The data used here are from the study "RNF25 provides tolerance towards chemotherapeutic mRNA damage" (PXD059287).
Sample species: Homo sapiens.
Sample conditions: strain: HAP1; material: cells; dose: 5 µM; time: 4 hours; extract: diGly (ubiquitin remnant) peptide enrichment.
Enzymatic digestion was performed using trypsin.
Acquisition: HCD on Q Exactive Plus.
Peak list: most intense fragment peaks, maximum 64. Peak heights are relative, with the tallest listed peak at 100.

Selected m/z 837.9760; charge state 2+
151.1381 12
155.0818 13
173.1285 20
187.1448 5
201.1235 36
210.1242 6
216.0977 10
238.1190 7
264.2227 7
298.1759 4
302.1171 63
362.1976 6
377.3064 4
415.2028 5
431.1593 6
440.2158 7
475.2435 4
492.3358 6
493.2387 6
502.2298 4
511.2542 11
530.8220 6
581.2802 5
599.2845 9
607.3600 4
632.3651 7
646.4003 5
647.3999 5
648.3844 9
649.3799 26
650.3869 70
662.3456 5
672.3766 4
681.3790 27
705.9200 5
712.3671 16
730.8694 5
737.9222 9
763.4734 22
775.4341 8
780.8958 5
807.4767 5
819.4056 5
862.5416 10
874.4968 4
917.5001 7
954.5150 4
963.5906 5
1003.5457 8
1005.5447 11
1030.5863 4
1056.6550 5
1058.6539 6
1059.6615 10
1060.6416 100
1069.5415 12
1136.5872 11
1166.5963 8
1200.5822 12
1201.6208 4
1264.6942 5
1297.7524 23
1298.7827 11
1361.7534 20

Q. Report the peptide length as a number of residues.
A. Its length is 16 residues.

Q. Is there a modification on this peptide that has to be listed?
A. Yes, record oxidation on M6 and a heavy SILAC label on R16.

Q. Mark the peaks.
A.
* 155.0818 = int. PG
* 173.1285 = a2
* 201.1235 = b2
* 298.1759 = int. PTV
* 302.1171 = int. PGM(+15.99)
* 415.2028 = int. IPGM(+15.99)
* 530.8220 = y10^2+
* 599.2845 = int. PGM(+15.99)PTV
* 649.3799 = y13-CH4SO^2+
* 650.3869 = y6
* 672.3766 = y13-H2O^2+
* 681.3790 = y13^2+
* 705.9200 = y14-CH4SO^2+
* 712.3671 = b7
* 737.9222 = y14^2+
* 763.4734 = y7
* 862.5416 = y8
* 963.5906 = y9
* 1060.6416 = y10
* 1264.6942 = y12
* 1297.7524 = y13-CH4SO
* 1361.7534 = y13

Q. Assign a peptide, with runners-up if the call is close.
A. TVIPGM(+15.99)PTVIPPGLTR(+10.01)
P(correct): 99%

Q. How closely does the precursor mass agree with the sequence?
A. theoretical_mz=837.9780; error=-2.3 ppm.